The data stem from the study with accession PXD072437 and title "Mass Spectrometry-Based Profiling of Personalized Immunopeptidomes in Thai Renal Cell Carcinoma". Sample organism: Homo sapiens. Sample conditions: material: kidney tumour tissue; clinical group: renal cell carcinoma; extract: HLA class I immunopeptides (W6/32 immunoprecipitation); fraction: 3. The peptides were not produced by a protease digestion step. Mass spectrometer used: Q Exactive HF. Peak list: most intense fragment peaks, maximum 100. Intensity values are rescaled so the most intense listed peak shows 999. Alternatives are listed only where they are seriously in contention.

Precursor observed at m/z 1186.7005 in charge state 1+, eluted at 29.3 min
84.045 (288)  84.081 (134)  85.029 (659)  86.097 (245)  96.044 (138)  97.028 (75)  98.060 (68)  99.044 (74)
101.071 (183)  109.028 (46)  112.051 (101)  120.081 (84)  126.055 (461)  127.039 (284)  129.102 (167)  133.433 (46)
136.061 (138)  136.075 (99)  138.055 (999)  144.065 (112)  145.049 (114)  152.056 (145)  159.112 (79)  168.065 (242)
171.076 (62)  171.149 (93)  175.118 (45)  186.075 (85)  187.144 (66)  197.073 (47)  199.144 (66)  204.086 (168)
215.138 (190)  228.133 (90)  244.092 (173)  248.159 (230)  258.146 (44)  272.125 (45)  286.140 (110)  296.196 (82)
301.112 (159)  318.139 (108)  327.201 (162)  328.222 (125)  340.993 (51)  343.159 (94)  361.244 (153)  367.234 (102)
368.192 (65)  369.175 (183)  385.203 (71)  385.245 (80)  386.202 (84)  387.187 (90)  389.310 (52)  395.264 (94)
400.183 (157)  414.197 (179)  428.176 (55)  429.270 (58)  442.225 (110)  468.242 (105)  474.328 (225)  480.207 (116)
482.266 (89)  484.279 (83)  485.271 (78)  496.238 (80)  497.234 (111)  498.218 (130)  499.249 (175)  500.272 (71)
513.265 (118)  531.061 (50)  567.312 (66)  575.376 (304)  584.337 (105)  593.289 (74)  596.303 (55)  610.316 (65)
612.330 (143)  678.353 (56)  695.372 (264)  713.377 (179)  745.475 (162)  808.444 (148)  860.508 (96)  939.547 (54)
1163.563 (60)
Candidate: VVQDGITLITK
Posterior probability: 99%
Monoisotopic mass: 1185.6969 Da | Error: -3.1 ppm | Matched intensity: 39% | Source protein: X-ray repair cross-complementing protein 5 (XRCC5, P13010) | Species: Homo sapiens
Fragment matches: 248.159 y2, 361.244 y3, 474.328 y4, 575.376 y5, 745.475 y7, 860.508 y8, 199.144 b2, 327.201 b3, 442.225 b4, 499.249 b5, 612.330 b6, 713.377 b7, 939.547 b9, 129.102 y1-H2O, 695.372 b7-H2O, 808.444 b8-H2O, 171.149 a2, 584.337 a6, 286.140 internal DGI, 301.112 internal QDG, 328.222 internal ITL, 343.159 internal VQD, 385.245 internal GITL, 387.187 internal DGIT, 400.183 internal VQDG, 414.197 internal QDGI, 429.270 internal TLIT, 84.045 Q-NH3 immonium, 84.081 K-NH3 immonium, 86.097 L/I immonium, 101.071 Q immonium